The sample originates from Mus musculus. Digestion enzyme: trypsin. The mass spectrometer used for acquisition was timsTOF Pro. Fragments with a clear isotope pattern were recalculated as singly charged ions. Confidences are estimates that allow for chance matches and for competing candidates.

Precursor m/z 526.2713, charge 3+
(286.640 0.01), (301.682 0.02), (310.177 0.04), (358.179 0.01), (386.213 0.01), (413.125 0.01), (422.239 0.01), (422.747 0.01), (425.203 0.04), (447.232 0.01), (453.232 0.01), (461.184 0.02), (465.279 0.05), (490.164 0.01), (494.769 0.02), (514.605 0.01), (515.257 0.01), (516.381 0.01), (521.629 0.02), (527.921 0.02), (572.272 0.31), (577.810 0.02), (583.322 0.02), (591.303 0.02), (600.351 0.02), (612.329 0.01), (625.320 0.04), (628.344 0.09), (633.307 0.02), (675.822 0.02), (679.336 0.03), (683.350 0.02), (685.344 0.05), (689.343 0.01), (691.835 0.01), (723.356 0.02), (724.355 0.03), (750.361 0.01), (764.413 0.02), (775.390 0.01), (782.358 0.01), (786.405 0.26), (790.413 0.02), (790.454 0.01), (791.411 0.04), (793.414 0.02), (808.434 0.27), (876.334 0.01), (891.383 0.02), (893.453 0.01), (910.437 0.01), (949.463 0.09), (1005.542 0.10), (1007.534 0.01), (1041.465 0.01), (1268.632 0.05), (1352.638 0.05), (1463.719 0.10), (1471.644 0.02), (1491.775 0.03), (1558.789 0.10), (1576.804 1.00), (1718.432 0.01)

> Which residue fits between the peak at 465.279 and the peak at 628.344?
The gap comes to 163.065. The residue that fits is tyrosine (Y), residue mass 163.063.

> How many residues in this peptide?
The peptide is 11 residues long.

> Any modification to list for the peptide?
Yes, the peptide carries hydroxyisobutyrylation on K7.

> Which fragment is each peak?
310.18 = y2 +YK; 425.20 = y3 +D; 572.27 = y4 +F; 286.64 = y4^2+; 786.41 = y5 +K(+86.04); 949.46 = y6 +Y; 675.82 = y9^2+ +HTY; 1463.72 = y10 +L; 465.28 = b4; 628.34 = b5 +Y; 791.41 = b6 +Y; 1005.54 = b7 +K(+86.04); 723.36 = y10-H2O^2+; 625.32 = b9-H2O^2+; 600.35 = a5; 1576.80 = p

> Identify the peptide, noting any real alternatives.
ILHTYYK(+86.04)FDYK
Assignment confidence: 0.90